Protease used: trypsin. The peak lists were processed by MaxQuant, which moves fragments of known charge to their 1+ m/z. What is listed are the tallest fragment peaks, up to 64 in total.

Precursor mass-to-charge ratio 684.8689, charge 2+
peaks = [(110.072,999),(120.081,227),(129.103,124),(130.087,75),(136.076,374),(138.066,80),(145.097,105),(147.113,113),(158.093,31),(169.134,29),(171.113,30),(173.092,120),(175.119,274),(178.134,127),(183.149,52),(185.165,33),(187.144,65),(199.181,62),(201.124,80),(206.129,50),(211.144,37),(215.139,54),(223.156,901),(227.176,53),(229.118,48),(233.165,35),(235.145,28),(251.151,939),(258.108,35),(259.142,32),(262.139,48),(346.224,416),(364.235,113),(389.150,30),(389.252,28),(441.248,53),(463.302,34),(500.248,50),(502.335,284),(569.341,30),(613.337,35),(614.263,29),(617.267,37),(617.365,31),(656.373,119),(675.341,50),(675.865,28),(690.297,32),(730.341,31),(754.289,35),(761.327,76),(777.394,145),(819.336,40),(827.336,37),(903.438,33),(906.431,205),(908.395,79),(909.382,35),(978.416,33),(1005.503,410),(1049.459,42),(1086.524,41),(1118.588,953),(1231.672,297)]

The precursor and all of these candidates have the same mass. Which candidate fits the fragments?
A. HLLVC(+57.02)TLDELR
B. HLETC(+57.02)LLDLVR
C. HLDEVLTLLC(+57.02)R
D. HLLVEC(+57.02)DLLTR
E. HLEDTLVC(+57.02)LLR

D. b and y ions matched: 8 for A, 4 for B, 4 for C, 12 for D and 4 for E.

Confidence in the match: 99%
What each peak is:
* 110.07 = immonium H
* 158.09 = y1-NH3
* 175.12 = y1
* 187.14 = LT-CO internal
* 199.18 = LL-CO internal
* 201.12 = VE-CO internal
* 215.14 = LT internal
* 223.16 = a2
* 227.18 = LL internal
* 229.12 = VE internal
* 251.15 = b2
* 259.14 = y2-NH3
* 346.22 = b3-H2O
* 364.24 = b3
* 389.15 = VEC(+57.02) internal
* 389.25 = y3
* 463.30 = b4
* 502.34 = y4
* 617.37 = y5
* 675.87 = p-H2O(2+)
* 777.39 = y6
* 906.43 = y7
* 1005.50 = y8
* 1118.59 = y9
* 1231.67 = y10